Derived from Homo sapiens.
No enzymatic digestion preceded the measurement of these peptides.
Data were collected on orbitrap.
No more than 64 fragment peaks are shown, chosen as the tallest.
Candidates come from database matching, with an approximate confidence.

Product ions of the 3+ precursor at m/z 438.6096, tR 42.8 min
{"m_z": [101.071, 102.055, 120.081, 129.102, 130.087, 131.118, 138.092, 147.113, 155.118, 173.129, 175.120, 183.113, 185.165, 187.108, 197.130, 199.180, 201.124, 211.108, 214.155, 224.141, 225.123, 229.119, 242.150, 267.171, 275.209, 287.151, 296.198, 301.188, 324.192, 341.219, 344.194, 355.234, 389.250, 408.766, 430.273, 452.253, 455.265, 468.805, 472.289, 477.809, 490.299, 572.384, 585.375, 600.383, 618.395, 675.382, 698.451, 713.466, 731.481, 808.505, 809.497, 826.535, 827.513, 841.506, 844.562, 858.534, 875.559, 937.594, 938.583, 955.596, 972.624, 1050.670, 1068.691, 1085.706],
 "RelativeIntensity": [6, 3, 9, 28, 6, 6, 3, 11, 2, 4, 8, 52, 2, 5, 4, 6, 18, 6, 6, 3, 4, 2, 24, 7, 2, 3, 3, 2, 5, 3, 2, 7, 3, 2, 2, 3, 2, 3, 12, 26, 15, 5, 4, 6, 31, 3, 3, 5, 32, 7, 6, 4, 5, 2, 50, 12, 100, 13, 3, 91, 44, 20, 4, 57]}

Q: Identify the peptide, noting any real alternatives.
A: EVIQLIKTNKK
Chance of being right: 0.99

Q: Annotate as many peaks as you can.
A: y1 147.113; y2 275.209; y3 389.250; y4 490.299; y5 618.395; y6 731.481; y7 844.562; y8 972.624; y9 1085.706; b2 229.119; y1-H2O 129.102; y1-NH3 130.087; y4-H2O 472.289; y5-H2O 600.383; y5-NH3^2+ 301.188; y6-H2O 713.466; y8-NH3 955.596; y8-H2O^2+ 477.809; y9-NH3 1068.691; b2-H2O 211.108; b3-H2O 324.192; b4-H2O 452.253; a1 102.055; a2 201.124; int IQ-CO 214.155; int IQ 242.150; int VIQ 341.219; int KTN 344.194; int IQL 355.234; immonium Q 101.071

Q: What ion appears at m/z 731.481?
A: The signal at m/z 731.481 corresponds to y6, namely the last 6 residues (IKTNKK), charge 1+.

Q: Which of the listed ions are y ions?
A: y1, y2, y3, y4, y5, y6, y7, y8 and y9.

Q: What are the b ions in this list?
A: b2.

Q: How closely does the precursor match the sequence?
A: The m/z should be 438.6099 in theory, so the error is -0.7 ppm.